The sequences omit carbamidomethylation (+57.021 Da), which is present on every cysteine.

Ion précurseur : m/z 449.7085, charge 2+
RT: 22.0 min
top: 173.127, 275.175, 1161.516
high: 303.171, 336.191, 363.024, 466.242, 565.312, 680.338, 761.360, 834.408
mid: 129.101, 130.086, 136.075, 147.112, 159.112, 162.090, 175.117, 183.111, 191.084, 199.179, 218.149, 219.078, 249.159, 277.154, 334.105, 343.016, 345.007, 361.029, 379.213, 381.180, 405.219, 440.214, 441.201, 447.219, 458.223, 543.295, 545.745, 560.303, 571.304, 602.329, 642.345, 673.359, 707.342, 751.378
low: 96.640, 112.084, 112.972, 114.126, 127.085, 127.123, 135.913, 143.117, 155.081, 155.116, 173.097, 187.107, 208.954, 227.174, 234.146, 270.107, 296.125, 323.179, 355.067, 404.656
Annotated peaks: 155.08 = b2-64, 175.12 = y1, 191.08 = a2, 219.08 = b2, 270.11 = b3-64, 334.11 = b3, 379.21 = y3, 441.20 = precursor-17^2, 466.24 = y4, 565.31 = y5, 680.34 = y6, 751.38 = y7
Ranked matches:
1. M[+15.9949]ADVSGFR [99%]
Mods: oxidation on M1 | Chemical formula: C37H59N11O13S | Backbone bonds with an ion: 6 of 7 | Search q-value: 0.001 | Protein's organism: Drosophila melanogaster | Observed mass: 897.402 Da
Further peaks fit a co-eluting peptide: KAEELAM[+15.9949]LNDAK, 3+, precursor 450.23. Ions: 147.11 = y1, 218.15 = y2, 447.22 = y4, 458.22 = b4, 560.30 = y5, 642.35 = b6, 707.34 = y6

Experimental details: Derived from Drosophila melanogaster. Conditions of this sample: strain: S2 cells; material: nuclear extract; extract: immunoprecipitation eluate. Enzyme: trypsin. The spectra were recorded on Orbitrap Fusion Lumos.